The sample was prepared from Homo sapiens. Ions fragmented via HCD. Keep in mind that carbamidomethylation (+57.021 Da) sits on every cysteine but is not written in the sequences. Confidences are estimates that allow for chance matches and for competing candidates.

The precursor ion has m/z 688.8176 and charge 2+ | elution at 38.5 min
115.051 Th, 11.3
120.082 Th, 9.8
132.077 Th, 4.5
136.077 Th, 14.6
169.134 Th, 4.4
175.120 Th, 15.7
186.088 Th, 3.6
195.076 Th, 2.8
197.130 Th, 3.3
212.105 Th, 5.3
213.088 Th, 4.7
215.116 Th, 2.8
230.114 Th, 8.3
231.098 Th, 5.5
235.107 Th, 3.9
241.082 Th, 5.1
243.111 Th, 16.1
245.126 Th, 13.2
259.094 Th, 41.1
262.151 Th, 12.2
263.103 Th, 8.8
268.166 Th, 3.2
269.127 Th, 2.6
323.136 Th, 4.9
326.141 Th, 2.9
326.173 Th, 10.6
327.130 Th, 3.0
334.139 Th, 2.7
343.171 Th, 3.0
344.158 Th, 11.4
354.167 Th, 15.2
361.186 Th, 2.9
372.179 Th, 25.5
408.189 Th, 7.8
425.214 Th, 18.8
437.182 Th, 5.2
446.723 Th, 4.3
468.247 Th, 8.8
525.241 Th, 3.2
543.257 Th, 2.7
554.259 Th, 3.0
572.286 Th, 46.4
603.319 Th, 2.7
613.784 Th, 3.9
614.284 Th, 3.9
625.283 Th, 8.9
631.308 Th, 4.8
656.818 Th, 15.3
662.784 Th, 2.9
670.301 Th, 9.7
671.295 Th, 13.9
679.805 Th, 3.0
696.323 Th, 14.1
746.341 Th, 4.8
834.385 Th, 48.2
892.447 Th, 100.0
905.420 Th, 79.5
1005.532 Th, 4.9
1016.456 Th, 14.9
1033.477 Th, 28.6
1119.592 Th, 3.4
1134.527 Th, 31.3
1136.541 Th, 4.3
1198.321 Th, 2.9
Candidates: {"GGQTQAFDFYSR": "very high, 99%"}
PTMs: none
Formula: C61H85N17O20
Mass error: +3.6 ppm
Intensity explained: 54%
Taxon: Homo sapiens
Measured neutral mass: 1375.621 Da
Order not fixed by the main ion series: F7-D8
Annotation: 175.12: y1; 262.15: y2; 425.21: y3; 572.29: y4; 834.39: y6; 905.42: y7; 1033.48: y8; 1134.53: y9; 115.05: b2; 243.11: b3; 344.16: b4; 543.26: b6; 245.13: y2-NH3; 408.19: y3-NH3; 1016.46: y8-NH3; 326.14: b4-H2O; 327.13: b4-NH3; 525.24: b6-H2O; 215.12: a3; 679.81: parent-H2O++; 186.09: internal-GQ; 212.11: internal-QT-H2O; 230.11: internal-QT; 235.11: internal-FD-CO; 263.10: internal-FD; 334.14: internal-AFD; 120.08: F immonium; 136.08: Y immonium